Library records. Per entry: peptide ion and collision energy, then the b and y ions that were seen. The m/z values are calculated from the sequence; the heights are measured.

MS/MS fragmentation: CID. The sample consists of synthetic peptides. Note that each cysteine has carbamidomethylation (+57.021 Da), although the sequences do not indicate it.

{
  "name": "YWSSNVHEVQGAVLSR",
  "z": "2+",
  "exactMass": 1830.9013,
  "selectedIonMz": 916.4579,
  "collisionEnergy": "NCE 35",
  "mz_values": [350.150, 375.235, 437.182, 474.303, 545.341, 548.299, 551.751, 597.833, 602.362, 615.781, 638.257, 654.855, 679.810, 698.371, 729.344, 730.421, 737.325, 741.887, 785.886, 829.489, 834.926, 874.384, 958.532, 1003.427, 1095.591, 1102.495, 1194.659, 1230.554, 1287.575, 1308.702, 1358.612, 1395.734, 1457.681, 1482.766, 1570.765, 1657.797],
  "intensity_values": [4, 8, 1, 9, 4, 7, 2, 3, 25, 2, 3, 4, 3, 14, 4, 36, 13, 62, 4, 49, 14, 23, 52, 23, 100, 22, 17, 17, 3, 9, 9, 5, 14, 10, 6, 3],
  "annotation": ["b2", "y3", "b3", "y4", "y5", "y10^2+", "b9^2+", "y11^2+", "y6", "b10^2+", "b5", "y12^2+", "b12^2+", "y13^2+", "b13^2+", "y7", "b6", "y14^2+", "b14^2+", "y8", "y15^2+", "b7", "y9", "b8", "y10", "b9", "y11", "b10", "b11", "y12", "b12", "y13", "b13", "y14", "b14", "b15"]
}

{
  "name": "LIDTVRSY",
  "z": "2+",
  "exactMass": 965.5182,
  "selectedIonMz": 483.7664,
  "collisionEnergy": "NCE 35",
  "mz_values": [182.081, 227.175, 269.113, 342.202, 370.682, 393.229, 425.214, 427.224, 443.250, 524.283, 542.318, 625.330, 698.420, 740.357, 785.452, 853.441],
  "intensity_values": [16, 28, 8, 8, 1, 6, 9, 2, 5, 11, 3, 10, 7, 100, 8, 3],
  "annotation": ["y1", "b2", "y2", "b3", "y6^2+", "b7^2+", "y3", "y7^2+", "b4", "y4", "b5", "y5", "b6", "y6", "b7", "y7"]
}

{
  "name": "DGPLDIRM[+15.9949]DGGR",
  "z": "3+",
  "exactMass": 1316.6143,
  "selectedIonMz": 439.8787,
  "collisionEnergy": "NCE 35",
  "mz_values": [173.056, 175.119, 270.108, 289.162, 354.166, 383.193, 384.206, 404.189, 410.708, 457.724, 468.222, 498.219, 515.237, 524.764, 551.224, 573.290, 601.801, 611.304, 707.325],
  "intensity_values": [2, 1, 3, 3, 20, 100, 2, 5, 37, 1, 52, 6, 2, 20, 5, 20, 2, 3, 3],
  "annotation": ["b2", "y1", "b3", "y3", "y6^2+", "b4", "b7^2+", "y4", "y7^2+", "b8^2+", "y8^2+", "b5", "b9^2+", "y9^2+", "y5", "y10^2+", "y11^2+", "b6", "y6"]
}